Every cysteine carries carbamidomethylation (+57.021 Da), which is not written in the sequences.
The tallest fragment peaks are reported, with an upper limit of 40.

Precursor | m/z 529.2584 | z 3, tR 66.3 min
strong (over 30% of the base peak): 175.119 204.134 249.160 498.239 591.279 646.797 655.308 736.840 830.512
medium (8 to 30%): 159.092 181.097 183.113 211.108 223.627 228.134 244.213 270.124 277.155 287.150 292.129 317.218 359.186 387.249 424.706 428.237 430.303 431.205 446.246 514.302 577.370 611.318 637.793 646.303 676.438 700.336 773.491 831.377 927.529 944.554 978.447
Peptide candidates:
1. IYQWFMGVDRDR	99%
Monoisotopic mass: 1584.7507 Da
Precursor error: +1.7 ppm
Bond coverage: 8 of 11
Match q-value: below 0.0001
Organism: Entamoeba histolytica
Measured neutral mass: 1584.753 Da
Peak identities:
y(1) 175.119
y(3) 446.246
y(3)++ 223.627
y(6)++ 359.186
y(7)++ 424.706
y(8)++ 498.239
y(9)++ 591.279
y(10)++ 655.308
y(11)++ 736.840
b(2) 277.155
y(3)-H2O 428.237
y(6)-NH3 700.336
y(7)-NH3 831.377
y(8)-NH3 978.447
y(10)-H2O++ 646.303
y(10)-NH3++ 646.797
a(2) 249.160
YQ internal 292.129
W immonium 159.092
Likely interfering peptide: LNGPVFIIGK (2+), giving y(2) 204.134, b(2) 228.134, y(3) 317.218, y(4) 430.303, y(5) 577.370, y(6) 676.438, y(7) 773.491, y(8) 830.512, y(9) 944.554

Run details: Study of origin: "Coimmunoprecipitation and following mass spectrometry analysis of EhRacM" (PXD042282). Source species: Entamoeba histolytica HM-1:IMSS. Recorded for this sample: strain: HM-1:IMSS; material: trophozoites; genotype: empty vector (pEhEx-HA mock); treatment: DSP crosslinking; medium: BIS medium; extract: anti-HA co-immunoprecipitation eluate. The proteins underwent trypsin digestion. Instrument for these spectra: Orbitrap Fusion Lumos.